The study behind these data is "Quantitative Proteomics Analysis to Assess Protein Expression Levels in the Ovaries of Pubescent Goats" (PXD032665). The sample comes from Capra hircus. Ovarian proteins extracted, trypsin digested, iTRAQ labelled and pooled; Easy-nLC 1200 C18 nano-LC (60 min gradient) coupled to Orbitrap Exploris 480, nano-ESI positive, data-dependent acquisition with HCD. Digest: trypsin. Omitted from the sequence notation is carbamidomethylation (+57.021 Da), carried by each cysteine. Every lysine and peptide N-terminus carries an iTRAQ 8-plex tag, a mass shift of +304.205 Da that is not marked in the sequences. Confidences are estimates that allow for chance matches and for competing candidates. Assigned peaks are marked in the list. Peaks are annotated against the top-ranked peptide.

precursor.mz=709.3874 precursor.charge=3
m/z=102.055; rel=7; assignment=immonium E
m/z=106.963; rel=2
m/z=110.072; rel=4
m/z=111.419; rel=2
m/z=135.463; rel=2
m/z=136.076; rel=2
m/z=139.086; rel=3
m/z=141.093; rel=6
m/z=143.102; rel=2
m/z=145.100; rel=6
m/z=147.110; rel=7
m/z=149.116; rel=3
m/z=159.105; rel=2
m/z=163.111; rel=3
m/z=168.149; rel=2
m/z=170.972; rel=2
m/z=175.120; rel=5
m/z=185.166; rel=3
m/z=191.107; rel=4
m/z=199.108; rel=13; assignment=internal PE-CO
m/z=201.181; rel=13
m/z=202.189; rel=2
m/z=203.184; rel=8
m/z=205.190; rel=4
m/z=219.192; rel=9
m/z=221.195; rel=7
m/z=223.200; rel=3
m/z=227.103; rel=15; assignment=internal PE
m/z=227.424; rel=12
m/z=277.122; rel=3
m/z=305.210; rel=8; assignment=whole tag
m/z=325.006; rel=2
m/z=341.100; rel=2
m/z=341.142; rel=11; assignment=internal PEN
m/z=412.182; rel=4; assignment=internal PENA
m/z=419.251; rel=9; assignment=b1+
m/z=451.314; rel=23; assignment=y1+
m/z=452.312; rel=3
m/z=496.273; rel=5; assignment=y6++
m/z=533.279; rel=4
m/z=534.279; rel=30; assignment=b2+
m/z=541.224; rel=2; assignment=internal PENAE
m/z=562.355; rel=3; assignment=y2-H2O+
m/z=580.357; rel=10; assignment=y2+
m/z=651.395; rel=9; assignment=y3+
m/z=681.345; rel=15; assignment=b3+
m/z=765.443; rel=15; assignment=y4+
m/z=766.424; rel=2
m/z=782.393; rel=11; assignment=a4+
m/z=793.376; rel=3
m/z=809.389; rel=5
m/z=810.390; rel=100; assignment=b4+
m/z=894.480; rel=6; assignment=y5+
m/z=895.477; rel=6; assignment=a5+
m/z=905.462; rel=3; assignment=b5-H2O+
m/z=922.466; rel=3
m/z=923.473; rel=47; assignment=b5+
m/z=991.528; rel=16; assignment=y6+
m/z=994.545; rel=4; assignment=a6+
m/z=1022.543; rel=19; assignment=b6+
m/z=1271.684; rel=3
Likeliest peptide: NDFEIVLPENAEK
Certainty: firm, 99%
Modifications: only the fixed ones
Calculated mass: 2125.1517 Da
Error: -5.3 ppm
Matched intensity: 72%
Bonds covered: 12 of 12
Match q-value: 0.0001
Neutral mass: 2125.140 Da
Residues the ladder does not order: none